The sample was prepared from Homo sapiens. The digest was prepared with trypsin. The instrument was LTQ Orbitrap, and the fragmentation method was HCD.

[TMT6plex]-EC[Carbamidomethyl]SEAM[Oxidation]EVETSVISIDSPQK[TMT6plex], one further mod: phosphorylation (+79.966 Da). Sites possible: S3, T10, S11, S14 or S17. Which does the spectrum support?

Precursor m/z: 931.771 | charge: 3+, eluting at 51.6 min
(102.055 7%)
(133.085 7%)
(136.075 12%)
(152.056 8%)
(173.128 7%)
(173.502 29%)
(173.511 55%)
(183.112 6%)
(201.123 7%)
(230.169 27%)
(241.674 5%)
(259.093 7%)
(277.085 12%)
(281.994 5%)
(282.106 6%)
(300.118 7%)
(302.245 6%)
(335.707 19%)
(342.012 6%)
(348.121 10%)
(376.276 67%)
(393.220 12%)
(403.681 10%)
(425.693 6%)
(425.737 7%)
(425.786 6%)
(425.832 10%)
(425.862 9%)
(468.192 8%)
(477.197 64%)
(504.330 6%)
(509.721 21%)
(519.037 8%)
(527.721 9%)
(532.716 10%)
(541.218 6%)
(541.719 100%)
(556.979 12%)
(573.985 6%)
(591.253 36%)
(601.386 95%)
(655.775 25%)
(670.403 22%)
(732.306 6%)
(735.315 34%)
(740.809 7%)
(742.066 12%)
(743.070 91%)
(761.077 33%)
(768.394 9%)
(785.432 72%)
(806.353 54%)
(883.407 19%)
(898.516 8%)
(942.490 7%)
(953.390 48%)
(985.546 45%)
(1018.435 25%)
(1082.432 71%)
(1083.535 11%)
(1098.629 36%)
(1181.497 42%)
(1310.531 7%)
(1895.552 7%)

Evidence: y4 at 768.394 and y5 at 883.407. Fits S17. Does not fit S14. ion(s): y4 at 768.394, y5 at 883.407 and y7 at 1083.535 | fits: S17 | does not fit: S11. There is a fit between y4 at 768.394, y5 at 883.407 and y7 at 1083.535 and S17, and none between y4 at 768.394, y5 at 883.407 and y7 at 1083.535 and T10. The modification is placed on S17, which gives [TMT6plex]-EC[Carbamidomethyl]SEAM[Oxidation]EVETSVISIDS[Phospho]PQK[TMT6plex].

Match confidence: secure, 99%
Identified fragments: immonium E at 102.06 | internal-IS-CO at 173.13 | internal-IS-H2O at 183.11 | internal-IS at 201.12 | cleaved tag at 230.17 | internal-M[Oxidation]E at 277.09 | y4-H3PO4²⁺ at 335.71 | internal-EAM[Oxidation] at 348.12 | y1 at 376.28 | y5-H3PO4²⁺ at 393.22 | y2 at 504.33 | y3 at 601.39 | y4-H3PO4 at 670.40 | b4 at 735.32 | y4 at 768.39 | y5-H3PO4 at 785.43 | b5 at 806.35 | y5 at 883.41 | y6-H3PO4 at 898.52 | b6 at 953.39 | y7-H3PO4 at 985.55 | b7-CH4SO at 1018.44 | b7 at 1082.43 | y7 at 1083.54 | y8-H3PO4 at 1098.63 | b8 at 1181.50 | b9 at 1310.53